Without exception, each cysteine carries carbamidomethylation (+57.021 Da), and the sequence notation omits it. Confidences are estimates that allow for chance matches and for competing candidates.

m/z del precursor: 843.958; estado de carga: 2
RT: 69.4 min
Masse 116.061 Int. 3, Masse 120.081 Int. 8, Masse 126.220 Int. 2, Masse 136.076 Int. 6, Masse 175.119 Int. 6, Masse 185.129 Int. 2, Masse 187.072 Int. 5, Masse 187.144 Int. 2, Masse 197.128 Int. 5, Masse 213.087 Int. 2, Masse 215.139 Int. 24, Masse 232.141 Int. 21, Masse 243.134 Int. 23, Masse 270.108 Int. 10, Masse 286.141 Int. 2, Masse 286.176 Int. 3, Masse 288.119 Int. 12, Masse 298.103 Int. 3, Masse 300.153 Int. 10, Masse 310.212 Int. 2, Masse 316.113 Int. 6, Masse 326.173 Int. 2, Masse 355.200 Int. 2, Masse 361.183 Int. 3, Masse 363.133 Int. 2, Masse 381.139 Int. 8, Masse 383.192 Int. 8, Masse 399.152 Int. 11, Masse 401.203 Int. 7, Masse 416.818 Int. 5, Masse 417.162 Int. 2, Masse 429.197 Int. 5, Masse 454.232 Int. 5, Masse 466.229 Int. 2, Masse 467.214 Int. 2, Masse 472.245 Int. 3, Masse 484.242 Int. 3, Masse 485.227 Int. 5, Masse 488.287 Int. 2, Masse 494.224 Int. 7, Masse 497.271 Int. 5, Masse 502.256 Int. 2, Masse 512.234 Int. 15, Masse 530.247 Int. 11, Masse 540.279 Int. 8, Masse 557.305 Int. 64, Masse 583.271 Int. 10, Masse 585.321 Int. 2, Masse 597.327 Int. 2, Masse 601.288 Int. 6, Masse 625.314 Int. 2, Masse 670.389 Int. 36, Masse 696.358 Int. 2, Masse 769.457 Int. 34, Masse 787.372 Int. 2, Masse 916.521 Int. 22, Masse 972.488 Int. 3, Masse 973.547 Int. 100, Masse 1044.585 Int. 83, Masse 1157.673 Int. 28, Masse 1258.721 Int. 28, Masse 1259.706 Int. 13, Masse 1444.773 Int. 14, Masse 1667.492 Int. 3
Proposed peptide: IEGETLAGFVLPVEGR (very high)
PTMs: none; Calculated mass: 1685.8988 Da; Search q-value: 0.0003; Observed mass: 1685.901 Da; Residues the ladder does not order: I1-E2, P12-V13
Peak identities: 175.119 -> y1, 232.141 -> y2, 361.183 -> y3, 557.305 -> y5, 670.389 -> y6, 769.457 -> y7, 916.521 -> y8, 973.547 -> y9, 1044.585 -> y10, 1157.673 -> y11, 1258.721 -> y12, 1444.773 -> y14, 243.134 -> b2, 300.153 -> b3, 429.197 -> b4, 530.247 -> b5, 540.279 -> y5-NH3, 512.234 -> b5-H2O, 625.314 -> b6-H2O, 696.358 -> b7-H2O, 215.139 -> a2, 401.203 -> a4, 185.129 -> int. LA, 187.072 -> int. EG, 197.128 -> int. PV, 270.108 -> int. GET-H2O, 286.141 -> int. VEG, 286.176 -> int. TLA, 288.119 -> int. GET, 298.103 -> int. EGE-H2O, 310.212 -> int. VLP, 316.113 -> int. EGE, 326.173 -> int. PVE, 383.192 -> int. PVEG, 417.162 -> int. EGET, 120.081 -> F immonium

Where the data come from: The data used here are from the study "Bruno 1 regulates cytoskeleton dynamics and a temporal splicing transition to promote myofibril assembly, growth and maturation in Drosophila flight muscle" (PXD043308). Organism(s): Drosophila melanogaster. Experimental condition: material: flight muscle. Cleaved with trypsin. Instrument and fragmentation method: Q Exactive HF, HCD.